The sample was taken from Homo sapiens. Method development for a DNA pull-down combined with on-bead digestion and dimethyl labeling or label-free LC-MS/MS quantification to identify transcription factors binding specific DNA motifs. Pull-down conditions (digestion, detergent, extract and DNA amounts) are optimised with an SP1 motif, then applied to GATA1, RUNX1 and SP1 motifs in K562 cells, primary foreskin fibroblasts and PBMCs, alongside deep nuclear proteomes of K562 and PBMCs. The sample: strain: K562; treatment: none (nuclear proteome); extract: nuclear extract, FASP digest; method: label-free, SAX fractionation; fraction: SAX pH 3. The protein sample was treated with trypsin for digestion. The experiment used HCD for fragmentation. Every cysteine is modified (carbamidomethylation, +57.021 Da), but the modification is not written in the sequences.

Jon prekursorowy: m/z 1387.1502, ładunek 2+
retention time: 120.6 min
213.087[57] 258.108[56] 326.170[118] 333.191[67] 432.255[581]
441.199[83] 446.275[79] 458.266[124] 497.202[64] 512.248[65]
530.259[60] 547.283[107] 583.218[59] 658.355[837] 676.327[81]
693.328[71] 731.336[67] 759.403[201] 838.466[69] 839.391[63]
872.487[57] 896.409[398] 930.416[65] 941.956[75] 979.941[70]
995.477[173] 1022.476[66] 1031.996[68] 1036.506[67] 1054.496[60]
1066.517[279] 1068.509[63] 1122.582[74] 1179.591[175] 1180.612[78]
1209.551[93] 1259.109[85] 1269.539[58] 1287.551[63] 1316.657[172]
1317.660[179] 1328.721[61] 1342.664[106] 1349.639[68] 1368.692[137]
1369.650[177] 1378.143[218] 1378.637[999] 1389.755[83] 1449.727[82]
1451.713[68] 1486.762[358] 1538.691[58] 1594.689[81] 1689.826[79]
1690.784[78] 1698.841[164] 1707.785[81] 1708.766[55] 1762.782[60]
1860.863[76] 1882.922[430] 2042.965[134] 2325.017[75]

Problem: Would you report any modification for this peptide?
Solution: No reportable modification.

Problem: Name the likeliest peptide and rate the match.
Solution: QEVTCLCPSPDGLHLAVGYEDGSIR
Conf.: 99%

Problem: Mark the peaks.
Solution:
int. PD	213.087
b(2)	258.108
y(4)	432.255
b(4)-NH3	441.199
y(5)-NH3	530.259
y(5)	547.283
y(6)	676.327
b(6)	731.336
y(7)	839.391
y(8)	896.409
y(18)(2+)	941.956
y(9)	995.477
y(10)	1066.517
y(11)	1179.591
y(12)	1316.657
y(12) isotope	1317.660
precursor-H2O(2+)	1378.143
precursor-NH3(2+)	1378.637
y(14)	1486.762
b(14)	1594.689
y(16)	1698.841
b(15)	1707.785
b(17)-NH3	1860.863
y(18)	1882.922
y(19)	2042.965
b(21)-NH3	2325.017

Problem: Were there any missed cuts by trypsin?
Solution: Missed sites: 0.

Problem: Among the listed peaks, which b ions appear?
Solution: b2, b6, b14 and b15.

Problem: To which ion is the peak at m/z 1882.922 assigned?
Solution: That peak, m/z 1882.922, is y(18): the last 18 residues (PSPDGLHLAVGYEDGSIR), charge 1+.